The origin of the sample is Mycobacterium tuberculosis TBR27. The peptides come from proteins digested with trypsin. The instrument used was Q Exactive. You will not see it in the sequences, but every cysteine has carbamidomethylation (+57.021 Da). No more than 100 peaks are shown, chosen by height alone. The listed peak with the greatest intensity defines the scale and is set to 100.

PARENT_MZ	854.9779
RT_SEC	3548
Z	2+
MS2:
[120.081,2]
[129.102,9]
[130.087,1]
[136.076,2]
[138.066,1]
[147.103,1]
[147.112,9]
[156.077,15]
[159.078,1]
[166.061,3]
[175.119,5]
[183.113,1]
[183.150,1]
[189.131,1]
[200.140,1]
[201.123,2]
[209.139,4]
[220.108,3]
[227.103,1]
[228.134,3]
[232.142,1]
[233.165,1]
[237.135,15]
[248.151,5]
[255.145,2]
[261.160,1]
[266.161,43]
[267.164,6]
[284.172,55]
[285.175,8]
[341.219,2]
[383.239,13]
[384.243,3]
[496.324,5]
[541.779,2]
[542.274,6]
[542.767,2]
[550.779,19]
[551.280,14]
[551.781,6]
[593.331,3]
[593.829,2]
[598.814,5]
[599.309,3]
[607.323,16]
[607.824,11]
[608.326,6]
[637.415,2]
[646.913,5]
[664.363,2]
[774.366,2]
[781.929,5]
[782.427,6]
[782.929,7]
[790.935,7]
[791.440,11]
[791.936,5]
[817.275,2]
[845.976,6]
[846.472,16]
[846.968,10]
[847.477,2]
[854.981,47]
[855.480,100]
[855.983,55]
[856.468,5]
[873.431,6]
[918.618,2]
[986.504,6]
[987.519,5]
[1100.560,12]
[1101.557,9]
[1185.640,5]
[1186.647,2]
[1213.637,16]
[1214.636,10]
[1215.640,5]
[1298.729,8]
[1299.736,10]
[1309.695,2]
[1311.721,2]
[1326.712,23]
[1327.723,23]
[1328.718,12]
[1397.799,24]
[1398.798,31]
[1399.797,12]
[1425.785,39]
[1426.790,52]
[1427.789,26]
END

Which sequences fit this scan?
  MGNDRVTVLNLLVHK: confident, 99%

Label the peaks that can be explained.
mz,ion
129.102,y1-H2O
130.087,y1-NH3
147.112,y1
183.113,int(VT-H2O)
200.140,int(LN-CO)
201.123,int(VT)
209.139,int(VH-CO)
228.134,int(LN)
237.135,int(VH)
266.161,y2-H2O
267.164,y2-H2O 13C
284.172,y2
285.175,y2 13C
341.219,int(LNL)
383.239,y3
384.243,y3 13C
496.324,y4
541.779,b10-H2O++
542.274,b10-NH3++
542.767,b10-NH3++ 13C
550.779,b10++
551.280,b10++ 13C
551.781,b10++ 13C2
598.814,b11-NH3++
599.309,b11-NH3++ 13C
607.323,b11++
607.824,b11++ 13C
608.326,b11++ 13C2
637.415,y11-H2O++
774.366,b7
781.929,b14++
782.427,b14++ 13C
782.929,b14++ 13C2
845.976,precursor-H2O++
846.472,precursor-NH3++
846.968,precursor-NH3++ 13C
847.477,precursor-NH3++ 13C2
854.981,precursor++
873.431,b8
986.504,b9
987.519,b9 13C
1100.560,b10
1101.557,b10 13C
1185.640,a11
1186.647,a11 13C
1213.637,b11
1214.636,b11 13C
1215.640,b11 13C2
1298.729,a12
1299.736,a12 13C
1309.695,b12-NH3
1326.712,b12
1327.723,b12 13C
1328.718,b12 13C2
1397.799,a13
1398.798,a13 13C
1399.797,a13 13C2
1425.785,b13
1426.790,b13 13C
1427.789,b13 13C2

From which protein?
Large ribosomal subunit protein uL3 (rplC, P9WH87), residues 170 to 184.

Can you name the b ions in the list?
b7, b8, b9, b10, b11, b12, b13 and b14.

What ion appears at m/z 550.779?
Peak m/z 550.779 -> b10++: the first 10 residues (MGNDRVTVLN), charge 2+.

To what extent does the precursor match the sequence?
Referenced to the computed m/z of 854.9800, the error is -2.4 ppm.